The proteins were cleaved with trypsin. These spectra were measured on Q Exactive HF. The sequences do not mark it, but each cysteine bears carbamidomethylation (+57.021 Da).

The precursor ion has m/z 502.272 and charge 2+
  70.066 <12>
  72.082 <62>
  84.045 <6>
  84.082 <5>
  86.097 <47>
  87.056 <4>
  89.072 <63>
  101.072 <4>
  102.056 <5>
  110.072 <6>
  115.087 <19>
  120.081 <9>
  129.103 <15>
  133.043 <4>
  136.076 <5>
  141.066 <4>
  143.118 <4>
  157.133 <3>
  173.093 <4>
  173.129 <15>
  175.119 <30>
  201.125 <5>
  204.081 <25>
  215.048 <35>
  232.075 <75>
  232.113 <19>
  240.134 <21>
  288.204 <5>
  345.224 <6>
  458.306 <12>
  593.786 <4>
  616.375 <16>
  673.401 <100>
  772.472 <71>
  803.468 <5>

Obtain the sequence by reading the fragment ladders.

The neutral mass calculated from the precursor m/z 502.272 and charge 2+ is 1002.529 Da.

y ladder (C-terminus first), start = water + proton (19.018):
y1 175.119: +156.101 = R
y2 288.204: +113.085 = L/I
y3 345.224: +57.020 = G
y4 458.306: +113.082 = L/I
y6 616.375: +158.069 = a gap that could be A + S, or G + T
y7 673.401: +57.026 = G
y8 772.472: +99.071 = V
Whole peptide (MH+) minus the last y ion: 231.06 = a gap that could be A + C(+57.02)

Sequence with mass gaps: {231.06}VG{158.069}LGLR. L stands for leucine or isoleucine, which have the same mass.

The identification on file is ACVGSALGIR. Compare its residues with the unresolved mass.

231.06: AC[Carbamidomethyl], 231.068 by calculation
158.069: SA, 158.069 by calculation
The whole peptide comes to 1002.528 Da, against 1002.529 measured.

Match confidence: 0.99
Peaks accounted for: imm. V at 72.082; imm. L/I at 86.097; imm. C(cam) at 133.043; y1 at 175.119; a2 at 204.081; b2 at 232.075; y2 at 288.204; y3 at 345.224; y4 at 458.306; y6 at 616.375; y7 at 673.401; y8 at 772.472